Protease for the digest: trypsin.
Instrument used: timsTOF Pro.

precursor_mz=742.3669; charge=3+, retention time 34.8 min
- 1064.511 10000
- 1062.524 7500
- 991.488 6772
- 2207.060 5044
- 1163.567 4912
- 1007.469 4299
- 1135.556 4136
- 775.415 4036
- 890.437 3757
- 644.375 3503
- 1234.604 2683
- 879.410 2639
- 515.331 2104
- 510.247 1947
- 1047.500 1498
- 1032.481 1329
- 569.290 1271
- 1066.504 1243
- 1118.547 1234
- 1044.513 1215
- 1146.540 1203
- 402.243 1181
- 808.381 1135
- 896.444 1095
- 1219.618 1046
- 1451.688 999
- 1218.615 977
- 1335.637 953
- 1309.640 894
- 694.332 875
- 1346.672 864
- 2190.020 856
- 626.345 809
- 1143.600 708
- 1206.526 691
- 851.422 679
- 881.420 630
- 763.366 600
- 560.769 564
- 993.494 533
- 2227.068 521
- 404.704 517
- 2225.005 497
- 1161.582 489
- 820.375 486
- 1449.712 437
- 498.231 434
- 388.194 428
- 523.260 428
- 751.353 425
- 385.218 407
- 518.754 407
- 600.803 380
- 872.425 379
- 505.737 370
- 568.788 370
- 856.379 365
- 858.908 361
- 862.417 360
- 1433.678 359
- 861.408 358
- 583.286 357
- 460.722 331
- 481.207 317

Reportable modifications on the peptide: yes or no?
No, none to report.

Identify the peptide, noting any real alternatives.
MIHQPSGGAQGVATDMEINLR (99%)

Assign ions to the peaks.
y3 (402.243) | y4 (515.331) | y5 (644.375) | y6 (775.415) | y7 (890.437) | y8 (991.488) | y9 (1062.524) | y10 (1161.582) | y11 (1218.615) | y12 (1346.672) | b4 (510.247) | b6 (694.332) | b7 (751.353) | b8 (808.381) | b9 (879.410) | b10 (1007.469) | b11 (1064.511) | b12 (1163.567) | b13 (1234.604) | b14 (1335.637) | y3-NH3 (385.218) | y7-H2O (872.425) | y9-H2O (1044.513) | y9-NH3(2+) (523.260) | y10-H2O (1143.600) | y11-H2O(2+) (600.803) | b9-H2O (861.408) | b12-NH3 (1146.540) | a9 (851.422) | int(PSGGAQ) (498.231) | b9-H2O+i (862.417) | y11+i (1219.618)